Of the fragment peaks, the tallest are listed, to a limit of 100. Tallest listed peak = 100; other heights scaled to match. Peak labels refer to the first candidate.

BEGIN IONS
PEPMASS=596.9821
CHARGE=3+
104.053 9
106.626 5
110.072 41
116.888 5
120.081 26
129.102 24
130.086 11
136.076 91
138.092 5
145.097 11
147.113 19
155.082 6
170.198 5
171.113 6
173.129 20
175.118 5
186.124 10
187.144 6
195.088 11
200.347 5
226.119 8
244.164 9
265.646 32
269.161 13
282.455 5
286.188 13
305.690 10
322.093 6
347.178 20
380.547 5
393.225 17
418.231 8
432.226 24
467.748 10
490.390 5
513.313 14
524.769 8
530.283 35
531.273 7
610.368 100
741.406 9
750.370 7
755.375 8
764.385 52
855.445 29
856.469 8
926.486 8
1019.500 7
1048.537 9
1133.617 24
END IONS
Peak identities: Imm-M 104.053, Imm-H 110.072, Imm-Y 136.076, internal-PG 155.082, internal-AV 171.113, b2 195.088, internal-PGA 226.119, b5^2 265.646, y2-17 269.161, y2 286.188, y6^2 305.690, b6^2 347.178, b4 393.225, b8^2 432.226, b9^2 467.748, y5 513.313, b10^2 524.769, b5 530.283, y6 610.368, y7 741.406, b7 764.385, y8 855.445, y9 926.486, b10 1048.537
First choice: HGVVHYAVANMPGAVPR[+14.0157] - 0.75; other - 0.25
Precursor neutral mass: 1787.924 Da

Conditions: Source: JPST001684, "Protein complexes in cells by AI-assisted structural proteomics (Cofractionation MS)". This one is from Bacillus subtilis subsp. subtilis str. 168. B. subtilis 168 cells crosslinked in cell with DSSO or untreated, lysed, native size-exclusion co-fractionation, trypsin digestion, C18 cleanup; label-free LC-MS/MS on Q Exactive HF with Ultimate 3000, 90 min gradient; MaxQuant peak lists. The sample: strain: 168. Proteins were digested with trypsin.